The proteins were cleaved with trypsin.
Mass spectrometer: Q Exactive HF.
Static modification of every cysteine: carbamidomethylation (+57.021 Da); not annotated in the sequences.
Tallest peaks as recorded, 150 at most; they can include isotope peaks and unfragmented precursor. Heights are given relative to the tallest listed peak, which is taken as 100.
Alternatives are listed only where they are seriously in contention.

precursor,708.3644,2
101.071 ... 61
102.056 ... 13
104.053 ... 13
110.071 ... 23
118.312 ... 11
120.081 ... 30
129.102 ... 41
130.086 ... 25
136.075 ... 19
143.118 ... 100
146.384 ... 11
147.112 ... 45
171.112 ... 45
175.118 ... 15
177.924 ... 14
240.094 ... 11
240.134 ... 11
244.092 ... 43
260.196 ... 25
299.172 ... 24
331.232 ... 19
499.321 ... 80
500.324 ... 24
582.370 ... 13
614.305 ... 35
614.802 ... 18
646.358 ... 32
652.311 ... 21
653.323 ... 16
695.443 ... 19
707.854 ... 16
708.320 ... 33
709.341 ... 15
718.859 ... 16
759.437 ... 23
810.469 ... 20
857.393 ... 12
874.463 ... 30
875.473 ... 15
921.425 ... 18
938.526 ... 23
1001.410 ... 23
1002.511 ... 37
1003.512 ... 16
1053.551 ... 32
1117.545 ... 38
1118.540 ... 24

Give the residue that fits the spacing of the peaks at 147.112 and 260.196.
A difference of 113.084 is observed; it matches leucine or isoleucine (L/I), residue mass 113.084.

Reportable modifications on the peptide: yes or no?
Yes. Present: oxidation on M9.

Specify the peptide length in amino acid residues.
14 residues.

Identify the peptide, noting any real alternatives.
{"GLQDGADIM[Oxidation]PAAIK": "99%"}

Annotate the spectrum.
101.071: immonium Q, 104.053: immonium M, 129.102: y1-H2O, 130.086: y1-NH3, 143.118: a2, 147.112: y1, 171.112: b2, 240.134: internal PAA, 244.092: internal QD, 260.196: y2, 299.172: b3, 331.232: y3, 499.321: y5, 500.324: y5 isotope, 614.305: y12-H2O++, 614.802: y12-H2O++ isotope, 646.358: y6, 695.443: y7-CH4SO, 759.437: y7, 810.469: y8-CH4SO, 874.463: y8, 875.473: y8 isotope, 938.526: y10-CH4SO, 1002.511: y10, 1003.512: y10 isotope, 1053.551: y11-CH4SO, 1117.545: y11, 1118.540: y11 isotope

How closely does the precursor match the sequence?
theoretical_mz=708.3636; error=+1.2 ppm.

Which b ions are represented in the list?
b2 and b3.

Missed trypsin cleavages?
No site was missed.

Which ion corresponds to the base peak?
m/z 143.118 is labelled a2, which refers to the first 2 residues (GL), charge 1+, minus CO.